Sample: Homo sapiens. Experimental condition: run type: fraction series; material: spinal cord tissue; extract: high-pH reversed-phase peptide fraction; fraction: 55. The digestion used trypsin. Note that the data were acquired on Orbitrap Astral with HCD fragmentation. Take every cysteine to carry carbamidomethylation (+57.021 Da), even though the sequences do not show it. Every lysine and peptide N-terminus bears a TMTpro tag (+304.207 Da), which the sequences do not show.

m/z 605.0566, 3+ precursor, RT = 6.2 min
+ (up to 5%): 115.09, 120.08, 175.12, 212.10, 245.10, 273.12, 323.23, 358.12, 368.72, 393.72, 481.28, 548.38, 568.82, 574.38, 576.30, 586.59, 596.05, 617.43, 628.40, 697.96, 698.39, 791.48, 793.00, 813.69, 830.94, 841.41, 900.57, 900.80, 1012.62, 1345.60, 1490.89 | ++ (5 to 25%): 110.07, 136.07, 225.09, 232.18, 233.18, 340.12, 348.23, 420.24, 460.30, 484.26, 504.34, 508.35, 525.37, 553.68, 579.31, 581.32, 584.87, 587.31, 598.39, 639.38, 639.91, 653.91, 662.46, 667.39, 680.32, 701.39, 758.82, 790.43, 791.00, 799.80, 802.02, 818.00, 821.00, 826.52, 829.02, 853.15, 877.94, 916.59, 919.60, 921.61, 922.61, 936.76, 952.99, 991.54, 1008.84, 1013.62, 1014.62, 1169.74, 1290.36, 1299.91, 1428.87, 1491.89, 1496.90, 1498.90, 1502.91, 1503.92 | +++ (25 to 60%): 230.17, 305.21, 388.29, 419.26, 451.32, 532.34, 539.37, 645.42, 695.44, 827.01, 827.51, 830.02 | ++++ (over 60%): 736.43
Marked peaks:
mz,ion
451.32,y1 +K
508.35,y2 +G
639.38,y3 +M
736.43,y4 +P
368.72,y4^2
584.87,y5^2 +K
697.96,y7^2 +LL
419.26,b1 +N
532.34,b2 +L
645.42,b3 +L
539.37,b4^2 +K
628.40,b3-17
504.34,a2
617.43,a3
305.21,cleaved tag
Interpretation: NLLKPMGK
Reliability: 0.99
Elemental formula: C64[13C]21H148N14[15N]6O19S
Explained intensity: 31%
Protein: Synaptic vesicle membrane protein VAT-1 homolog (VAT1, Q99536)
Position in protein: 274-281
Protein's organism: Homo sapiens
Neutral mass: 1812.148 Da
Cleavage: one end was not made by the enzyme
Order not shown by the fragments: none